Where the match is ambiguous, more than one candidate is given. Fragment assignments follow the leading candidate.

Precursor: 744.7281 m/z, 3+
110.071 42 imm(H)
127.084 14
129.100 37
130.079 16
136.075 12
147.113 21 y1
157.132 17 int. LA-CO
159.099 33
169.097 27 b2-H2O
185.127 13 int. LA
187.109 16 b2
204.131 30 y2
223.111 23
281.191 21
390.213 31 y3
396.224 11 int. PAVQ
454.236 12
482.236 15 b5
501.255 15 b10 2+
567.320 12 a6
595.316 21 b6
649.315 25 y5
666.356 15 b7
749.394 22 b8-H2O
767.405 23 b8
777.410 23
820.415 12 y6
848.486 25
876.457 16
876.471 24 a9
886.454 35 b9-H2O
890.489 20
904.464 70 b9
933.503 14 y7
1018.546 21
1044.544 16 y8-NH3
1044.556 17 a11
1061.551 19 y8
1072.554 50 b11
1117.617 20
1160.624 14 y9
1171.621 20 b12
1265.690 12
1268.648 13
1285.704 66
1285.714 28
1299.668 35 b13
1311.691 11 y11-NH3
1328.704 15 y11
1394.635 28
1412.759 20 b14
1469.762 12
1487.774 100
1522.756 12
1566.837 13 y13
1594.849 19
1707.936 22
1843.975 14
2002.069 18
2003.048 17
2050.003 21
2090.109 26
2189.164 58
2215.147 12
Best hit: VSTGHLATHPAVQLK(+43.01)MQWGK (90%)
Elemental formula: C99H158N30O27S; Cleavages seen: 15 of 19; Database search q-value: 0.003; Measured neutral mass: 2231.162 Da

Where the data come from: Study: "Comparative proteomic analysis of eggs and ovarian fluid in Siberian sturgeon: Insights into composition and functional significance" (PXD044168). The sample comes from Acipenser baerii. Proteolysis: trypsin. Acquisition instrument: Orbitrap Exploris 480.